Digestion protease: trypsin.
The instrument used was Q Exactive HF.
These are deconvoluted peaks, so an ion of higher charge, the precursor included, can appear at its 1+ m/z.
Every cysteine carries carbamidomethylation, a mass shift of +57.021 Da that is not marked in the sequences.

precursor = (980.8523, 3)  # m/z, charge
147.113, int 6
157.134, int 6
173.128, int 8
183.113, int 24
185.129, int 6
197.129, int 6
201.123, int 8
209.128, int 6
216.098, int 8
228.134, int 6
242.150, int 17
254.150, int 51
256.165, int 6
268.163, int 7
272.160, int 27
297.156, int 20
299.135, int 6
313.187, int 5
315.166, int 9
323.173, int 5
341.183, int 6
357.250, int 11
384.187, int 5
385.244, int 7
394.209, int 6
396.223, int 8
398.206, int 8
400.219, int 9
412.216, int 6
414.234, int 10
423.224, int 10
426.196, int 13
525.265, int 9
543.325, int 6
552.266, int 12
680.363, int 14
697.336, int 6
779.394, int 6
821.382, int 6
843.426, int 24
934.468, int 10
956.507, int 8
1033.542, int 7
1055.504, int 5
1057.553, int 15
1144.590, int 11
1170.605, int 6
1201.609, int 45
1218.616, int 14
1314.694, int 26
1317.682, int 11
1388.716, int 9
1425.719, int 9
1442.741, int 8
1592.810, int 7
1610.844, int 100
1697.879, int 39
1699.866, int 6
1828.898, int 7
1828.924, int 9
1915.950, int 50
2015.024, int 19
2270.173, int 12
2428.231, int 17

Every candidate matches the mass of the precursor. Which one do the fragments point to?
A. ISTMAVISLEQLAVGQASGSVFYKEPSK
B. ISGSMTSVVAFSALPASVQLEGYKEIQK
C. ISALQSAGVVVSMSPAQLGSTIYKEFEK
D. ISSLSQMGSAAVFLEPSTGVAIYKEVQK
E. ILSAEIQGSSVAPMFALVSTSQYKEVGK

C; ISALQSAGVVVSMSPAQLGSTIYKEFEK.

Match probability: 0.99
Peak annotations: y(1) = 147.113; int. AL-CO = 157.134; a(2) = 173.128; b(2)-H2O = 183.113; int. AL = 185.129; b(2) = 201.123; int. QS = 216.098; int. AGV = 228.134; int. LQ = 242.150; b(3)-H2O = 254.150; int. GVV = 256.165; b(3) = 272.160; int. PAQ = 297.156; int. ALQ = 313.187; int. SAGV = 315.166; a(4) = 357.250; int. SPAQ = 384.187; b(4) = 385.244; int. SALQ = 400.219; y(3) = 423.224; y(4) = 552.266; y(5) = 680.363; y(6) = 843.426; y(7) = 956.507; y(8) = 1057.553; y(9) = 1144.590; y(10) = 1201.609; y(11) = 1314.694; b(27)-H2O^2 = 1388.716; y(12)-NH3 = 1425.719; y(12) = 1442.741; y(14) = 1610.844; y(15) = 1697.879; y(16) = 1828.924; y(17) = 1915.950; y(18) = 2015.024; y(21) = 2270.173; y(23) = 2428.231